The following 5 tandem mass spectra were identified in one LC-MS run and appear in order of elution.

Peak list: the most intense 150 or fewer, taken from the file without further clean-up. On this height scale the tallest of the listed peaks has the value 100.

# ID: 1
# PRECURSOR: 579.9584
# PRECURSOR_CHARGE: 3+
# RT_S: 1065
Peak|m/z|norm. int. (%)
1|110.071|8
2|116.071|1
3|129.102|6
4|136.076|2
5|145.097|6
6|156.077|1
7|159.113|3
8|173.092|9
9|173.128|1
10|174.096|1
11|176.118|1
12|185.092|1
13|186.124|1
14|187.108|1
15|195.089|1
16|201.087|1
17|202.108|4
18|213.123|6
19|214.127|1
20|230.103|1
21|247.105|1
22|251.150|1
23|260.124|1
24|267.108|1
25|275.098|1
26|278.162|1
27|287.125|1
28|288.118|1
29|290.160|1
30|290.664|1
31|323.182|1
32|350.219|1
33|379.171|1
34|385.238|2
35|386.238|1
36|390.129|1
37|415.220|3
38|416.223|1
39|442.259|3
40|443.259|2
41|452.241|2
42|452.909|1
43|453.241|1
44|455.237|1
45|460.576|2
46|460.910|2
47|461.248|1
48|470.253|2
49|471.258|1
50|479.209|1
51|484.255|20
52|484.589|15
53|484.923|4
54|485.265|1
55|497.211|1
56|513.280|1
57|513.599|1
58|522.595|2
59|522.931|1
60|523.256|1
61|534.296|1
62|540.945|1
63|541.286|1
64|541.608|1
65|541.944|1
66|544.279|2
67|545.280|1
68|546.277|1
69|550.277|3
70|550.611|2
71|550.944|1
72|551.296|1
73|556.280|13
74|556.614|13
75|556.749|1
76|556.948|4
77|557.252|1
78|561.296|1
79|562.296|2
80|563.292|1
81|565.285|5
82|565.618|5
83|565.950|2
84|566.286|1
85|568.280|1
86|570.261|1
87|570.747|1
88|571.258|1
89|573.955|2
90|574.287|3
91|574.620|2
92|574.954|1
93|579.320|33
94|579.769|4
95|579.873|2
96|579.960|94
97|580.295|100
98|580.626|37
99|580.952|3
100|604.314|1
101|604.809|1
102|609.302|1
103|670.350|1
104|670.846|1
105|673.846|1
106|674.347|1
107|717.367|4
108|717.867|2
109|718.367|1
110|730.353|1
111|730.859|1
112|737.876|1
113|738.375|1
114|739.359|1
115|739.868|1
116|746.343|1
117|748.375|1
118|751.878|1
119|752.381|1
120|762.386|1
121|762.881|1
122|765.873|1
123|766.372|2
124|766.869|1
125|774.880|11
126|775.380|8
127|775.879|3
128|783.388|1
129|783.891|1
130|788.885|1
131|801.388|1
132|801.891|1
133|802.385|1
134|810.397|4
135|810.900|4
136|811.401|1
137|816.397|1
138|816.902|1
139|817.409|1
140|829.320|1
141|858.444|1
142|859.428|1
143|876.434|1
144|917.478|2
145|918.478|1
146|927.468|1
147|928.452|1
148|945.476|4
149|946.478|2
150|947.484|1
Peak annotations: Y immonium (136.076); a2 (145.097); b2 (173.092); b2 13C (174.096); y2-H2O (201.087); a3 (260.124); b3 (288.118); y12 3+ (484.255); y12 3+ 13C (484.589); y12 3+ 13C2 (484.923); y13 3+ (522.595); y13 3+ 13C (522.931); y14 3+ (546.277); b10-H2O 2+ (556.280); b10 2+ (565.285); prec-H2O 3+ (573.955); prec-NH3 3+ (574.287); prec-NH3 3+ 13C (574.620); prec-NH3 3+ 13C2 (574.954); prec 3+ (579.960); prec 3+ 13C (580.295); prec 3+ 13C2 (580.626); y10 2+ (604.314); y5 (609.302); b12-NH3 2+ (670.350); b12-NH3 2+ 13C (670.846); y11-NH3 2+ (673.846); y11-NH3 2+ 13C (674.347); y12-NH3 2+ (717.367); y12-NH3 2+ 13C (717.867); y12-NH3 2+ 13C2 (718.367); b7 (746.343); y6-NH3 (748.375); b13-NH3 2+ (751.878); b13-NH3 2+ 13C (752.381); y13-NH3 2+ (774.880); y13-NH3 2+ 13C (775.380); y13-NH3 2+ 13C2 (775.879); y13 2+ (783.388); y13 2+ 13C (783.891); y14-NH3 2+ (810.397); y14-NH3 2+ 13C (810.900); y14-NH3 2+ 13C2 (811.401); b14-NH3 2+ (816.397); b14-NH3 2+ 13C (816.902); b14-NH3 2+ 13C2 (817.409); y7-NH3 (876.434)
Candidate: TADSRSQVQRARYEA
Certainty: 90%
Other contenders: -
Precursor neutral mass: 1736.853 Da

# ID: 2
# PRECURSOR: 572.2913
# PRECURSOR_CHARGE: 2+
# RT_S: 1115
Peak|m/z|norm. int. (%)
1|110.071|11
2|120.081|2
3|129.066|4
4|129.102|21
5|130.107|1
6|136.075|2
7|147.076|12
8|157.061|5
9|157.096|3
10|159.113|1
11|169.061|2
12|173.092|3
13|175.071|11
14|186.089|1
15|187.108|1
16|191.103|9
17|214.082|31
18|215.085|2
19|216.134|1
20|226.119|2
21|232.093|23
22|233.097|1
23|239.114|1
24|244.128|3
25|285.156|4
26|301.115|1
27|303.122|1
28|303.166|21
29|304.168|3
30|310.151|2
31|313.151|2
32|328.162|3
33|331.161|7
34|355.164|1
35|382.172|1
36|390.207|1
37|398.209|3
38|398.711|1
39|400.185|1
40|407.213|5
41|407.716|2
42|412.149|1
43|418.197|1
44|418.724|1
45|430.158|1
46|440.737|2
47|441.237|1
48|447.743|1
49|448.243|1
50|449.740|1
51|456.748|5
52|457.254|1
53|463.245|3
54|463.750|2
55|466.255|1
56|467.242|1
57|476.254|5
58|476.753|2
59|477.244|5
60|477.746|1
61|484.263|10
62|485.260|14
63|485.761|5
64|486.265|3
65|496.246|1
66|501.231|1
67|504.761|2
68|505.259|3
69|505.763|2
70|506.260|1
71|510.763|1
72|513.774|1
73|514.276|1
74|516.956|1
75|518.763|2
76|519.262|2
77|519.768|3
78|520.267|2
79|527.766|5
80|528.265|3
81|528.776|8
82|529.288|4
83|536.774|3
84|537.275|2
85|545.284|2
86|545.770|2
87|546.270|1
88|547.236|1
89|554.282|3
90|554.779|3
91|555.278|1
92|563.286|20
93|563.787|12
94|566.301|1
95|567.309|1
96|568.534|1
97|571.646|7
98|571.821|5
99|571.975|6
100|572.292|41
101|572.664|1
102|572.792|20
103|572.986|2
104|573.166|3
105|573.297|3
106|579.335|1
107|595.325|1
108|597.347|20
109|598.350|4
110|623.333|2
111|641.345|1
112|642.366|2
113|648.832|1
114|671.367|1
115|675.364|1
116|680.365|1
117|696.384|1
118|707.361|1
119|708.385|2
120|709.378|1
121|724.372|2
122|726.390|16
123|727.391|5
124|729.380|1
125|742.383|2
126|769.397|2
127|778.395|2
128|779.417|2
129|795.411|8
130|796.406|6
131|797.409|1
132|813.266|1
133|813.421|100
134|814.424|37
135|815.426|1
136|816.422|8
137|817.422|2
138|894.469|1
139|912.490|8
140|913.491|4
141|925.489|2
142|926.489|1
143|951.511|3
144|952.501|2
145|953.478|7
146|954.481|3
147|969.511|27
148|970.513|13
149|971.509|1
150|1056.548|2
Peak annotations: H immonium (110.071); internal-GV-CO (129.102); internal-GV-CO 13C (130.107); a2 (147.076); b2-H2O (157.061); internal-GV (157.096); internal-VS-CO (159.113); y2-H2O (173.092); b2 (175.071); internal-VS (187.108); y2 (191.103); b3-H2O (214.082); b3-H2O 13C (215.085); internal-SGV-H2O (226.119); b3 (232.093); b3 13C (233.097); internal-HT (239.114); internal-SGV (244.128); a4 (303.166); a4 13C (304.168); y3-H2O (310.151); b4-H2O (313.151); y3 (328.162); b4 (331.161); y7-H2O 2+ (398.209); y7-H2O 2+ 13C (398.711); b5-H2O (400.185); y7 2+ (407.213); y7 2+ 13C (407.716); b5 (418.197); y8-H2O 2+ (447.743); y8-H2O 2+ 13C (448.243); y8 2+ (456.748); y8 2+ 13C (457.254); y4-H2O (466.255); y4-NH3 (467.242); y9-H2O 2+ (476.254); y9-H2O 2+ 13C (476.753); b9 2+ (477.244); b9 2+ 13C (477.746); y4 (484.263); y9 2+ (485.260); y9 2+ 13C (485.761); internal-SEIR (486.265); b10-H2O 2+ (518.763); b10-H2O 2+ 13C (519.262); y10-H2O 2+ (519.768); y10-H2O 2+ 13C (520.267); b10 2+ (527.766); b10 2+ 13C (528.265); y10 2+ (528.776); b6 (547.236); prec-H2O 2+ (563.286); prec-H2O 2+ 13C (563.787); prec 2+ (572.292); prec 2+ 13C (572.792); prec 2+ 13C2 (573.297); y5-H2O (579.335); y5 (597.347); y5 13C (598.350); y6-H2O (708.385); y6 (726.390); y6 13C (727.391); y7-H2O (795.411); y7 (813.421); y7 13C (814.424); y7 13C2 (815.426); b8 (816.422); b8 13C (817.422); y8 (912.490); y8 13C (913.491); a9 (925.489); a9 13C (926.489); b9 (953.478); b9 13C (954.481); y9 (969.511); y9 13C (970.513); y9 13C2 (971.509); y10 (1056.548)
Candidate: SSGVSEIRHTA
Certainty: 99%
Other contenders: -
Precursor neutral mass: 1142.568 Da

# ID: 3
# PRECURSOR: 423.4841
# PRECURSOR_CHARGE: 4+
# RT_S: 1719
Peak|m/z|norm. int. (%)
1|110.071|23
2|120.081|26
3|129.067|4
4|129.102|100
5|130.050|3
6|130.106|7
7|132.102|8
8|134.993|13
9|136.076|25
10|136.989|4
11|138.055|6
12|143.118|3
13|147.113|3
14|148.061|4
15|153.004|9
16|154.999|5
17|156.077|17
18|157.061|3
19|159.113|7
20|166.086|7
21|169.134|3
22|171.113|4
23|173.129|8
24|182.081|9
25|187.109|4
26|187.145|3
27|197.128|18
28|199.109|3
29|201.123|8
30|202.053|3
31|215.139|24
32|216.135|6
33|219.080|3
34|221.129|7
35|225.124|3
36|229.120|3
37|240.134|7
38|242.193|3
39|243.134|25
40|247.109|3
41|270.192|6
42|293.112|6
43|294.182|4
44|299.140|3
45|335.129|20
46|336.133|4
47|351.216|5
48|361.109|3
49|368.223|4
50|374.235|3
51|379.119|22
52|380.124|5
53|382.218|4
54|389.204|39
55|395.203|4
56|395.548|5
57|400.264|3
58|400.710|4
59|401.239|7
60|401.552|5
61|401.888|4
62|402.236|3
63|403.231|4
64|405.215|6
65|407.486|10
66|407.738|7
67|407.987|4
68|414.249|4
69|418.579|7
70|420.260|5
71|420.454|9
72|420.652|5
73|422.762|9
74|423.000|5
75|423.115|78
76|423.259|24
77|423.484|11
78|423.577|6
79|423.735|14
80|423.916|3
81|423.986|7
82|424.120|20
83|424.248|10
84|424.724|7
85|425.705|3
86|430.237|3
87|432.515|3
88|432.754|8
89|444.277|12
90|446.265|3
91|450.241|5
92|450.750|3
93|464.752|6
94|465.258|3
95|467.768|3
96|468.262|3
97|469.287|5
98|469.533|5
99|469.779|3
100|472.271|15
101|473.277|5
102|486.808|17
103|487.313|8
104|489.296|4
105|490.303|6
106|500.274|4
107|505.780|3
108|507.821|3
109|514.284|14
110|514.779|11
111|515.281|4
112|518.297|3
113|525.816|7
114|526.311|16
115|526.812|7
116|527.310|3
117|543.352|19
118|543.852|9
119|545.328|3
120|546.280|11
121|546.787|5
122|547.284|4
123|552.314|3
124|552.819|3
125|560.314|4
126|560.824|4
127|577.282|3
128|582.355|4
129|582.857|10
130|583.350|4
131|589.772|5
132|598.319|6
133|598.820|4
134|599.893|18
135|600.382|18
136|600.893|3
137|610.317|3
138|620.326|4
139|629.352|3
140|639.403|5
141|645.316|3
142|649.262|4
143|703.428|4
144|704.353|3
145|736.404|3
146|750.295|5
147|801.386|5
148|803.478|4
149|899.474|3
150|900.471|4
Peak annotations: y1-H2O (129.102); y1-H2O 13C (130.106); Y immonium (136.076); y1 (147.113); b3 2+ (201.123); b2 (270.192); b6 2+ (382.218); y3 (395.203); b3 (401.239); prec-CH4SO 4+ (407.486); prec-CH4SO 4+ 13C (407.738); prec-CH4SO 4+ 13C2 (407.987); prec 4+ (423.484); prec 4+ 13C (423.735); prec 4+ 13C2 (423.986); y7-CH4SO 2+ (432.754); a4 (444.277); y7 2+ (464.752); y7 2+ 13C (465.258); b4 (472.271); b4 13C (473.277); b8 2+ (514.284); y8 2+ (546.280); b5-H2O (582.355); b5-NH3 (583.350); y5-CH4SO (600.382); y9 2+ (610.317)
Candidate: RIMAKYYTRITM(ox)K
Certainty: 90%
Other contenders: -
Precursor neutral mass: 1689.907 Da

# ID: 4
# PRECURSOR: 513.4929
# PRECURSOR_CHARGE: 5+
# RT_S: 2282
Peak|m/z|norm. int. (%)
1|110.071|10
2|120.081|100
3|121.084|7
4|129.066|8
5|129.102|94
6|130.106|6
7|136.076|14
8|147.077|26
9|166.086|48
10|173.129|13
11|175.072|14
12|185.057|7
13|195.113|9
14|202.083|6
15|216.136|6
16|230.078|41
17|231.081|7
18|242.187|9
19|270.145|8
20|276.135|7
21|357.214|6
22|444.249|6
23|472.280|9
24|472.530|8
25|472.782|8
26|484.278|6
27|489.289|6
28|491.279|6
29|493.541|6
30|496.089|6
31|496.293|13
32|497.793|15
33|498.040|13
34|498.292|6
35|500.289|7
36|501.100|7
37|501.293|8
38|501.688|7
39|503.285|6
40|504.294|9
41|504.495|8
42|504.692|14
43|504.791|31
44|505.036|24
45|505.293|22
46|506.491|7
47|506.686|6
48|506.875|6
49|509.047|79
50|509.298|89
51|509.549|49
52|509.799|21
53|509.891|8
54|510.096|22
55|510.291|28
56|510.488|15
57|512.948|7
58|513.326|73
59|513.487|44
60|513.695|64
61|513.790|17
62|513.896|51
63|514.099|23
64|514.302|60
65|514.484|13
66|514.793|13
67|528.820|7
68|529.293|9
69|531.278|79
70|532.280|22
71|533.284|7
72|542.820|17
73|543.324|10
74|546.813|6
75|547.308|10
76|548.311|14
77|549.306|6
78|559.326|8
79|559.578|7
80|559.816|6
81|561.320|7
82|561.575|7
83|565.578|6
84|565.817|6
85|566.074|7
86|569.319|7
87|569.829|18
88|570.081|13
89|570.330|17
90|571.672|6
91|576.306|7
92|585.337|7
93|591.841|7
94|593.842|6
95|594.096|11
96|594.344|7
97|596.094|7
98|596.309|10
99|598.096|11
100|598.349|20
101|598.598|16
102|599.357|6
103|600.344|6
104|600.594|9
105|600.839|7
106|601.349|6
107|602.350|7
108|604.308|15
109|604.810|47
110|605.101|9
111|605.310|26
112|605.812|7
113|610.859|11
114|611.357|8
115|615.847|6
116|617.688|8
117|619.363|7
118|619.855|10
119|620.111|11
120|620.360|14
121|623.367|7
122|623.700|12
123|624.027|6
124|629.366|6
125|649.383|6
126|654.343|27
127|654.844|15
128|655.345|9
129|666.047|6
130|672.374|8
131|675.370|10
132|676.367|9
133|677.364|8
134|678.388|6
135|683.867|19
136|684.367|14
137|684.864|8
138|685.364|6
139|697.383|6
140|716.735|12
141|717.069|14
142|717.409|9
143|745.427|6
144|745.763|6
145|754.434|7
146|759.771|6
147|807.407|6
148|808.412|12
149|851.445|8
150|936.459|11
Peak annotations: F immonium (120.081); F immonium 13C (121.084); a2 (147.077); y1 (166.086); b2 (175.072); b3-H2O (270.145); y2-H2O (276.135); internal-LKD (357.214); internal-SLKD (444.249); b13 3+ (491.279); y21 5+ (496.089); y21 5+ 13C (496.293); a5 (503.285); prec-H2O 5+ (509.891); prec-NH3 5+ (510.096); b9 2+ (529.293); b5 (531.278); b5 13C (532.280); b5 13C2 (533.284); y9 2+ (546.813); y4 (569.319); b15 3+ (571.672); y10-NH3 2+ (602.350); y10 2+ (610.859); y10 2+ 13C (611.357); b12 2+ (672.374); y17 3+ (678.388); y18 3+ (716.735); y18 3+ 13C (717.069); y18 3+ 13C2 (717.409); y13-NH3 2+ (745.427); y7 (851.445)
Candidate: SSLKDERIQASKKLKGPQKFQF
Certainty: 90%
Other contenders: -
Precursor neutral mass: 2562.428 Da

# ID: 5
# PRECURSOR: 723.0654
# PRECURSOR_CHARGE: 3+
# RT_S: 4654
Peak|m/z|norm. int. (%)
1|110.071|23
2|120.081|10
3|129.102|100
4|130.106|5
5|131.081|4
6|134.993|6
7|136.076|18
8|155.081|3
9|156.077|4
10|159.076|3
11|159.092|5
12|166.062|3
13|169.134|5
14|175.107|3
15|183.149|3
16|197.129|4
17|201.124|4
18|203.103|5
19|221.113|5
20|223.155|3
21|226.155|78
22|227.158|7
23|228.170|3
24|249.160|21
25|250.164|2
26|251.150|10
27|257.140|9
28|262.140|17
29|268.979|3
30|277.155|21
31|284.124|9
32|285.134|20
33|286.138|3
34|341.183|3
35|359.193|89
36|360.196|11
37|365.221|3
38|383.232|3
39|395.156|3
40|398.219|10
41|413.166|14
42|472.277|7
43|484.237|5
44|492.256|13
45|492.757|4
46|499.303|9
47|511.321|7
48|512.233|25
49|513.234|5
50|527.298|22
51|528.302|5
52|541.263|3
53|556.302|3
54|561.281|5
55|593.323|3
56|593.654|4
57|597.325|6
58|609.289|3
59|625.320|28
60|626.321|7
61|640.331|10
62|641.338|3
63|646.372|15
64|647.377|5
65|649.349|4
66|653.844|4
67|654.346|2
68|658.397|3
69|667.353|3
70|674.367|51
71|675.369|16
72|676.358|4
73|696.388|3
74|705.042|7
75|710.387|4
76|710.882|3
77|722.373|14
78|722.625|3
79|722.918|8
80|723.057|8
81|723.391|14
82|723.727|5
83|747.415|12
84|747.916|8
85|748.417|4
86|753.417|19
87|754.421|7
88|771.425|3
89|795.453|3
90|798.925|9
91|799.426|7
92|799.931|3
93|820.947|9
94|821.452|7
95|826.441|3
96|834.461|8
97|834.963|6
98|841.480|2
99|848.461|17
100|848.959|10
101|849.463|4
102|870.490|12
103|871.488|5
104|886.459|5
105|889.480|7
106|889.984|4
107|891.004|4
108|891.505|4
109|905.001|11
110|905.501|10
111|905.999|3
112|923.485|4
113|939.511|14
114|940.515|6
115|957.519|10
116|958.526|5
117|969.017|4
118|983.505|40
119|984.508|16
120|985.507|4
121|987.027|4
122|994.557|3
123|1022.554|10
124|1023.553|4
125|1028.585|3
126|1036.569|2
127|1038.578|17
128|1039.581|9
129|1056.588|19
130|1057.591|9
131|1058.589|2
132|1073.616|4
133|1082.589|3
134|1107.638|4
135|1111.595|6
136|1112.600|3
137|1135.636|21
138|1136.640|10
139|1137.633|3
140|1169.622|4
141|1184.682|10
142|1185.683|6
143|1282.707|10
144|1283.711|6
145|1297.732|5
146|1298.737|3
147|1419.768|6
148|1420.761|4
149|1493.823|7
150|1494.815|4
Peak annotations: H immonium (110.071); F immonium (120.081); Y immonium (136.076); internal-PG (155.081); internal-PV-CO (169.134); internal-PV (197.129); internal-IH-CO (223.155); internal-KP (226.155); internal-KP 13C (227.158); internal-VK (228.170); a2 (249.160); a2 13C (250.164); internal-IH (251.150); internal-HF-CO (257.140); y2 (262.140); b2 (277.155); internal-PGE (284.124); internal-HF (285.134); internal-HF 13C (286.138); y3-H2O (341.183); y3 (359.193); y3 13C (360.196); internal-PVSV (383.232); internal-IHF (398.219); internal-PGEE (413.166); y4 (472.277); y9 2+ (492.256); y9 2+ 13C (492.757); a4 (499.303); internal-PVSVK (511.321); internal-PGEEV (512.233); internal-PGEEV 13C (513.234); b4 (527.298); b4 13C (528.302); y10 2+ (556.302); y16 3+ (593.323); y16 3+ 13C (593.654); y11-NH3 2+ (597.325); internal-PGEEVI (625.320); internal-PGEEVI 13C (626.321); a5 (646.372); a5 13C (647.377); y12 2+ (649.349); b5 (674.367); b5 13C (675.369); y14 2+ (747.415); y14 2+ 13C (747.916); y14 2+ 13C2 (748.417); b6 (771.425); b14 2+ (798.925); b14 2+ 13C (799.426); b14 2+ 13C2 (799.931); y15 2+ (820.947); y15 2+ 13C (821.452); b15 2+ (848.461); b15 2+ 13C (848.959); b15 2+ 13C2 (849.463); b7 (870.490); b7 13C (871.488); y8 (886.459); y16 2+ (889.480); y16 2+ 13C (889.984); b16 2+ (905.001); b16 2+ 13C (905.501); b16 2+ 13C2 (905.999); b8-H2O (939.511); b8-H2O 13C (940.515); b8 (957.519); b8 13C (958.526); y9 (983.505); y9 13C (984.508); y9 13C2 (985.507); b9-H2O (1038.578); b9-H2O 13C (1039.581); b9 (1056.588); b9 13C (1057.591); b9 13C2 (1058.589); y10 (1111.595); y10 13C (1112.600); b10 (1184.682); b10 13C (1185.683); y14 (1493.823); y14 13C (1494.815)
Candidate: YLIHFPVSVKPGEEVIPKD
Certainty: 99%
Other contenders: -
Precursor neutral mass: 2166.174 Da

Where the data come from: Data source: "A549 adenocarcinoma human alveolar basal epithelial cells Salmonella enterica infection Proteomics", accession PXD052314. The study's record names Escherichia coli and Homo sapiens. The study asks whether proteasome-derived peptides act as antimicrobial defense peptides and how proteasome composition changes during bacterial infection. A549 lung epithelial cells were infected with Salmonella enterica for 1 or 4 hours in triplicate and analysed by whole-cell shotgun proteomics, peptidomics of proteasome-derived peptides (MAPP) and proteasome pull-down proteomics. Conditions of this sample: strain: A549; material: cells. Protease digestion: not performed. The measurements used Orbitrap Exploris 480 as the mass spectrometer and HCD for fragmentation.